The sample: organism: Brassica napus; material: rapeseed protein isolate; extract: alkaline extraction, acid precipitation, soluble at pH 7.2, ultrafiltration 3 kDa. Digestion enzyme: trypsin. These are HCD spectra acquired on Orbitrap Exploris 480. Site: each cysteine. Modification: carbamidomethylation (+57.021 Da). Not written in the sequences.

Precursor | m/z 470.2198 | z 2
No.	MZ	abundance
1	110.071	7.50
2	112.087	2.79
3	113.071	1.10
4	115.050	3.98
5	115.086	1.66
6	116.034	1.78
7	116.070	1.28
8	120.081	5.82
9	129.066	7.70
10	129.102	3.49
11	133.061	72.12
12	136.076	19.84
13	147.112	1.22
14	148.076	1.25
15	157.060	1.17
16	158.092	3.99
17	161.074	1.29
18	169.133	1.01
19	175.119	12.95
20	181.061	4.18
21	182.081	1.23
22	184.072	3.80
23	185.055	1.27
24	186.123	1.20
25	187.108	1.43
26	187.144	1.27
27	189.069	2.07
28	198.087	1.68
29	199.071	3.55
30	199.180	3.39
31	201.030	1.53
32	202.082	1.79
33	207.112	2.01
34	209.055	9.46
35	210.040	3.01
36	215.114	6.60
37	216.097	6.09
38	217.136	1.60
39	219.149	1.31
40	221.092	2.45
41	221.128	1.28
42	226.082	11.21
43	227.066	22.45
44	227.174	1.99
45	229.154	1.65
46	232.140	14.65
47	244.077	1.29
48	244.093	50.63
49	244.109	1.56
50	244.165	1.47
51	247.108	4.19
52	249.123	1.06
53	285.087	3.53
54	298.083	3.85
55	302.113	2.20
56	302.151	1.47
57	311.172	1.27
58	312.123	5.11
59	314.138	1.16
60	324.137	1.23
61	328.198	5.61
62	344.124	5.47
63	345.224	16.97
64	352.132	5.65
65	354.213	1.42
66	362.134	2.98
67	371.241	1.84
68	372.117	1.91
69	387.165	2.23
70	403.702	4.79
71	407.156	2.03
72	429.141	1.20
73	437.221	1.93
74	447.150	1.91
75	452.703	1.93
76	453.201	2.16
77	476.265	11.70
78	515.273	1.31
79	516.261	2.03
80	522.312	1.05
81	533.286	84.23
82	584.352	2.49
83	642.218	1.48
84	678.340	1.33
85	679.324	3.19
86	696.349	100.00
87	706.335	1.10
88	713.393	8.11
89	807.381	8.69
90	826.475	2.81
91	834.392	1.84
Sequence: DQYGMIGR
Confidence: very strong, 99%
Other contenders: none close
Precursor error: -3.1 ppm
Intensity explained: 63%
Bonds covered: 6 of 7
Source protein: Oleosin Bn-V (P29109)
Taxon: Brassica napus
Observed mass: 938.425 Da
Order not shown by the fragments: D1-Q2
Fragment ions: y1 (175.119); y2 (232.140); y3 (345.224); y4 (476.265); y5 (533.286); y6 (696.349); b2 (244.093); b3 (407.156); y1-NH3 (158.092); y2-NH3 (215.114); y3-NH3 (328.198); y5-NH3 (516.261); y6-NH3 (679.324); y7-NH3 (807.381); b2-H2O (226.082); b2-NH3 (227.066); b4-NH3 (447.150); a2 (216.097); GM-CO internal (161.074); GM internal (189.069); YG internal (221.092); GMI internal (302.151); YGM internal (352.132); imm. R-NH3 (112.087); imm. Y (136.076)